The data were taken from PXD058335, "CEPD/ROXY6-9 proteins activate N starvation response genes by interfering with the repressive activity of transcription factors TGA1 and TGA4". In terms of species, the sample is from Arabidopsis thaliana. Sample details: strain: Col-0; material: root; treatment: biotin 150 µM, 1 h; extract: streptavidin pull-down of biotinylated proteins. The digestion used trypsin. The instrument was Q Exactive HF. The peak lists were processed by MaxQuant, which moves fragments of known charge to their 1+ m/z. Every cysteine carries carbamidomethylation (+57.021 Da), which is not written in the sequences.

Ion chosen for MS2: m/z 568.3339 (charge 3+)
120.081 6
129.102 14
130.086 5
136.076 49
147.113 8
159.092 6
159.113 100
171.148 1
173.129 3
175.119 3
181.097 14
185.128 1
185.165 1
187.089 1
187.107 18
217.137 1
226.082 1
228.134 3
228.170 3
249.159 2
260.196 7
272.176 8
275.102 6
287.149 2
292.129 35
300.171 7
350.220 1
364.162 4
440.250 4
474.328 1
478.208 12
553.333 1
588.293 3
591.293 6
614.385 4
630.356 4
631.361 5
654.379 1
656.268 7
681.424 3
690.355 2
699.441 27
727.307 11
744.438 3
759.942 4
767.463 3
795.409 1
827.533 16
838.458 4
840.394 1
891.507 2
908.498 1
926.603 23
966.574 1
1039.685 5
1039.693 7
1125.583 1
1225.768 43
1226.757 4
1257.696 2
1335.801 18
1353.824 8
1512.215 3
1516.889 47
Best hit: SVYQWIVKPQTIIK
Confidence: 99%
Chemical formula: C82H131N19O20
Theoretical neutral mass: 1701.9818 Da
Cleavages seen: 10 of 13
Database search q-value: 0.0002
Measured neutral mass: 1701.980 Da
Order not fixed by the main ion series: S1-V2, P9-Q10, T11-I12
Assigned peaks: {"y1": 147.113, "y2": 260.196, "y4": 474.328, "y6": 699.441, "y6++": 350.220, "y7": 827.533, "y8": 926.603, "y9": 1039.685, "y10": 1225.768, "y11": 1353.824, "y12": 1516.889, "b2": 187.107, "y1-H2O": 129.102, "y1-NH3": 130.086, "y6-H2O": 681.424, "y11-H2O": 1335.801, "a2": 159.113, "internal VK": 228.170, "internal WI-CO": 272.176, "internal YQ": 292.129, "internal WI": 300.171, "internal PQTI": 440.250, "internal YQW": 478.208, "internal PQTII": 553.333, "internal YQWI": 591.293, "Y immonium": 136.076, "W immonium": 159.092}